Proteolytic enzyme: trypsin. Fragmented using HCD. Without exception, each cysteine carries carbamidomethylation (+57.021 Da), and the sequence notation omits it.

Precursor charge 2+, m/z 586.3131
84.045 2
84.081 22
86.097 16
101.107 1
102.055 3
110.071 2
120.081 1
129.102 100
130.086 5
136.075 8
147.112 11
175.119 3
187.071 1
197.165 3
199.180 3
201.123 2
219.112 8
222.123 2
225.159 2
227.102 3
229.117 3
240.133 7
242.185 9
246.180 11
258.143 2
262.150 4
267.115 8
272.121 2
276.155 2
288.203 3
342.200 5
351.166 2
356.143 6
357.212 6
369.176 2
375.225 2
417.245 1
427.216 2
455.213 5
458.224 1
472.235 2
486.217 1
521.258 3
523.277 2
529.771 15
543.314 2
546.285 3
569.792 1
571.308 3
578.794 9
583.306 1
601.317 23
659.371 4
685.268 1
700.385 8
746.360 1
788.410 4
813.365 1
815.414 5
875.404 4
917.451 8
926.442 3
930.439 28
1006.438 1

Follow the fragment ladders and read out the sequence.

The precursor at m/z 586.3131 with charge 2+ has a neutral mass of 1170.612 Da.

We read the y series from the C-terminus, starting from water plus a proton (19.018):
y1 147.112: +128.094 = K
y2 246.180: +99.068 = V
y3 375.225: +129.045 = E
y5 601.317: +226.092 = a mass that would fit E + P
y6 700.385: +99.068 = V
y7 815.414: +115.029 = D
y8 930.439: +115.025 = D
What is left from the last y ion to MH+: 241.18 = a mass that would fit K + L/I

Here is the b series, read from the N-terminus and starting from a proton (1.007):
b2 242.185: +241.178 = a mass that would fit K + L/I
b3 357.212: +115.027 = D
b4 472.235: +115.023 = D
b5 571.308: +99.073 = V
b 926.442: +355.134 = a stretch that the mass alone does not identify
Beyond the last b ion, up to the whole peptide (MH+, less water): 227.17 = a mass that would fit K + V

From these steps alone: [241.178 Da]DDV[226.092 Da]EVK.

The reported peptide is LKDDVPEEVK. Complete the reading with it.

LK weighs 241.179, for the gap of 241.178.
PE weighs 226.095, for the gap of 226.092.
Calculated mass 1170.613 Da; observed 1170.612 Da.

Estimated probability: 0.99
Fragment assignments: 84.045 -> immonium E-H2O; 84.081 -> immonium K-NH3; 86.097 -> immonium L/I; 101.107 -> immonium K; 102.055 -> immonium E; 129.102 -> y1-H2O; 130.086 -> y1-NH3; 147.112 -> y1; 225.159 -> b2-NH3; 242.185 -> b2; 246.180 -> y2; 356.143 -> PEE internal; 357.212 -> b3; 375.225 -> y3; 455.213 -> b4-NH3; 458.224 -> KDDV internal; 472.235 -> b4; 521.258 -> y9-NH3++; 529.771 -> y9++; 543.314 -> a5; 571.308 -> b5; 583.306 -> y5-H2O; 601.317 -> y5; 700.385 -> y6; 815.414 -> y7; 926.442 -> b8; 930.439 -> y8